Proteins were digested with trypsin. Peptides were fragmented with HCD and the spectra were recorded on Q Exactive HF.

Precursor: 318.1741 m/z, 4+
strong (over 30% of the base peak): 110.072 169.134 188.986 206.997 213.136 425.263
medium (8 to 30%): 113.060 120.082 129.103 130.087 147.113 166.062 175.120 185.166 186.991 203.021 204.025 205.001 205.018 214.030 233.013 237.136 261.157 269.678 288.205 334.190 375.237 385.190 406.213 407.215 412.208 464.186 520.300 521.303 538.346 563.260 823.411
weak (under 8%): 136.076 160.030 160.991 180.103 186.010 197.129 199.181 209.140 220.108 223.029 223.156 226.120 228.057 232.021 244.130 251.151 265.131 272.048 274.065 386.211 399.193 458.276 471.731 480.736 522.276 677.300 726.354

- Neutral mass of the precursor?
  M = (m/z − 1.00728) × 4 = 1268.667 Da.

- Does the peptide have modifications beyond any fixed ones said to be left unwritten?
  No modifications to list.

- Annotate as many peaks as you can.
  y1+ +K: 147.113
y2+ +N: 261.157
y6+: 726.354
y7+ +P: 823.411
y7++: 412.208
y8++ +H: 480.736
y1-H2O+: 129.103
y1-NH3+: 130.087
y2-NH3+: 244.130
y8-H2O++: 471.731
internal PVH: 334.190
internal PNDHV: 563.260
internal PNDHVN: 677.300
immonium H: 110.072

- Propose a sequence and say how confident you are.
  IPVHPNDHVNK
Probability: 99%
Other candidates: none in contention

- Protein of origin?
  Fumarate hydratase, mitochondrial (FH, P07954), residues 173 to 183.